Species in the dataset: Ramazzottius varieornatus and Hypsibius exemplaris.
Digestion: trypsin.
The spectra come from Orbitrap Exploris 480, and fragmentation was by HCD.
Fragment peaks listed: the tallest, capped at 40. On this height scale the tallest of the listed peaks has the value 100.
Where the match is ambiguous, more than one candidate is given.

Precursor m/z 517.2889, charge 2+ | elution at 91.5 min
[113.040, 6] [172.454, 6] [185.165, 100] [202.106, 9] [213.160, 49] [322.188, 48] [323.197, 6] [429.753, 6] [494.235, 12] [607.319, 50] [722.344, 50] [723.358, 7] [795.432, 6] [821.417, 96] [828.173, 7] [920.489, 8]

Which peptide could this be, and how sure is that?
LVVDLGDFR
Confidence: 0.99

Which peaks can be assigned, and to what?
a2+ at 185.165, b2+ at 213.160, y2+ at 322.188, y4+ at 494.235, y5+ at 607.319, y6+ at 722.344, y7+ at 821.417, y8+ at 920.489

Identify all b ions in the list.
b2.

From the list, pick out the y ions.
y2, y4, y5, y6, y7 and y8.

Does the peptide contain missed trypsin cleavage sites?
There are none.

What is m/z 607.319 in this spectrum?
The peak at m/z 607.319 is the ion y5+, which here means the last 5 residues (LGDFR), charge 1+.